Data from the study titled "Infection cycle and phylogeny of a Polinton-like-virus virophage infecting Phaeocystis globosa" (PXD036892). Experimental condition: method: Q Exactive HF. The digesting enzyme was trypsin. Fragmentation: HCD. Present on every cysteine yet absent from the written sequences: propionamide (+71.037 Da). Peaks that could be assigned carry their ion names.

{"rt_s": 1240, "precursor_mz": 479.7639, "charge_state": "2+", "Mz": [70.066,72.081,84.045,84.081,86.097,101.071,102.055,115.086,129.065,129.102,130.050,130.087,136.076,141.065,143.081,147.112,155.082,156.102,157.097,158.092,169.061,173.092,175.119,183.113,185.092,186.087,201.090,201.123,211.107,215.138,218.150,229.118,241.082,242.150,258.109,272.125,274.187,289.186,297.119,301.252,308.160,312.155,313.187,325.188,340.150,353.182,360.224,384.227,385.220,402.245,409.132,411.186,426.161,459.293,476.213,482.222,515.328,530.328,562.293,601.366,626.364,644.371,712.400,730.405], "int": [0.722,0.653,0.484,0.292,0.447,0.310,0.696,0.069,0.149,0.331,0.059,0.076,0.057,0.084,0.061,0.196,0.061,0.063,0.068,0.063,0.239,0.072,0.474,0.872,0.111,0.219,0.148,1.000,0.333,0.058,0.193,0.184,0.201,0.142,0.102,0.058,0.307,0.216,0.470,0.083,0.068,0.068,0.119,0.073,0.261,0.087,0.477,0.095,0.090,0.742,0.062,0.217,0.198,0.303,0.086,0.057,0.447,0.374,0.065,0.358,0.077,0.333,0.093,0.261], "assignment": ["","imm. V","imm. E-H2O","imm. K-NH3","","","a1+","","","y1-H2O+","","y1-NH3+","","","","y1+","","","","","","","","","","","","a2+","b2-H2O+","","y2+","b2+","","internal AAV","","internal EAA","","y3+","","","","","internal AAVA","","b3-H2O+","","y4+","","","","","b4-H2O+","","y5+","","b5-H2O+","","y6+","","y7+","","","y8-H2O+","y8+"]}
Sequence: EVEAAVAAAK, very high
Monoisotopic mass: 957.5131 Da | Error: +0.1 ppm | Bonds covered: 8 of 9 | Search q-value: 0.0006 | Precursor neutral mass: 957.513 Da